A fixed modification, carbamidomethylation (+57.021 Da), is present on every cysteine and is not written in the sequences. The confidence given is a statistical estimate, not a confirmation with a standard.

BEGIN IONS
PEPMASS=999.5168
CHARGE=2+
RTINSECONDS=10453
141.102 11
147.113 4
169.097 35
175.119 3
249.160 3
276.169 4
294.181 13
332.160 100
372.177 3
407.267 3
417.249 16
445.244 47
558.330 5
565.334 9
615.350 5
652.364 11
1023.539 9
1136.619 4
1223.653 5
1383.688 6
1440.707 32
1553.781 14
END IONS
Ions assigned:
m/z 147.113: y1
m/z 294.181: y2
m/z 407.267: y3
m/z 565.334: y5
m/z 652.364: y6
m/z 1023.539: y9
m/z 1136.619: y10
m/z 1223.653: y11
m/z 1383.688: y12
m/z 1440.707: y13
m/z 1553.781: y14
m/z 169.097: b2
m/z 332.160: b3
m/z 445.244: b4
m/z 558.330: b5
m/z 615.350: b6
m/z 276.169: y2-18
m/z 141.102: a2
m/z 417.249: a4
m/z 372.177: internal LEE
Assignment: [Delta:H(2)C(2)]-AAYLLGCSLEELSSAIFK
ID confidence: good
Lower-ranked matches: none found
Mods: an acetaldehyde adduct on the N-terminus; Precursor error: +0.5 ppm; Share of listed intensity explained: 98%; Bonds covered: 13 of 17; Source protein: Unconventional myosin-XVIIIa (Myo18a, Q9JMH9); Precursor neutral mass: 1997.019 Da; Residues whose order the peaks leave open: A1-A2, E10-L12, S14-A15

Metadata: Material from Mus musculus was analysed. Sample conditions: material: whole brain lysate immunoprecipitate; treatment: anti-Gαo IP, GDP; dose: 100 µM nucleotide; extract: gel plug in-gel tryptic digest. Digestion was done with trypsin. Instrument: Q Exactive Plus.